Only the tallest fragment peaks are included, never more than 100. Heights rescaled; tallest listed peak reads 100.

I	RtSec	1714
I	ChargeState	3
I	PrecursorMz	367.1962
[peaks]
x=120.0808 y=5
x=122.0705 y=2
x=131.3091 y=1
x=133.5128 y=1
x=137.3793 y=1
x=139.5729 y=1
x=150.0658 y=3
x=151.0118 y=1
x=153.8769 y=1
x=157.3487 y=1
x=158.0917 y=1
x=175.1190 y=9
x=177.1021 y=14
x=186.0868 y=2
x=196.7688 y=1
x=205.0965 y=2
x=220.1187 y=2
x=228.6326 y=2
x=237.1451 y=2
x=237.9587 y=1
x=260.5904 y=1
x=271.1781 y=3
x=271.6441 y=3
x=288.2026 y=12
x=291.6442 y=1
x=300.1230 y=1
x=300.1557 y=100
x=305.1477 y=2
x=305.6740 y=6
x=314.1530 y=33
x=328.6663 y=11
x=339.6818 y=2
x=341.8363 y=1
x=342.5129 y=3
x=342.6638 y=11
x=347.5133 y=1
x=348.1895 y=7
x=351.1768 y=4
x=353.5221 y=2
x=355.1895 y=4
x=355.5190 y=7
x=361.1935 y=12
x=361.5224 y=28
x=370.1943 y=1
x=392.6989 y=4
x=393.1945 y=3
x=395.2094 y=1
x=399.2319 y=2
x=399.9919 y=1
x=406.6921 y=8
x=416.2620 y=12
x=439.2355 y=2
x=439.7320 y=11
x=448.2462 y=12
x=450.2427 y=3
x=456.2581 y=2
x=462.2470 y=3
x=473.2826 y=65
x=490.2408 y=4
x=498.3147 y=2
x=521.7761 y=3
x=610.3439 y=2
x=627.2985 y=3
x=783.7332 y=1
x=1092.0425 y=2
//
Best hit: GFREHGQIR, probability 0.99
Modified residues: none
Formula: C47H74N18O13
Calculated mass: 1098.5683 Da
Matched intensity: 61%
Order not fixed by the main ion series: none
Peak assignments:
imm. F 120.0808
y1-NH3 158.0917
y1 175.1190
a2 177.1021
int GQ 186.0868
b2 205.0965
y4-NH3^2 228.6326
y4^2 237.1451
y2-NH3 271.1781
y2 288.2026
b5-H2O^2 305.1477
y5^2 305.6740
b5^2 314.1530
b6^2 342.6638
y8^3 348.1895
b3 361.1935
parent-NH3^3 361.5224
y6^2 370.1943
y3-NH3 399.2319
b7^2 406.6921
y3 416.2620
y7-NH3^2 439.7320
y7^2 448.2462
y4-NH3 456.2581
a4 462.2470
y4 473.2826
b4 490.2408
y8^2 521.7761
y5 610.3439
b5 627.2985

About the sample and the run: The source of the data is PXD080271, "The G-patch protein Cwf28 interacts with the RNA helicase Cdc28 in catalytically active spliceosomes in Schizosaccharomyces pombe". Sample: Schizosaccharomyces pombe. Sample conditions: strain: h- cwf28-TAP::KanMX4; genotype: Cwf28 C-terminally TAP-tagged; material: tandem affinity purification eluate from cells; treatment: bait: Cwf28-TAP; medium: YE + 5S, 32 °C; extract: tandem affinity purification, tryptic digest. Proteins were digested with trypsin. Spectra were acquired by HCD fragmentation; the instrument was LTQ Orbitrap Elite.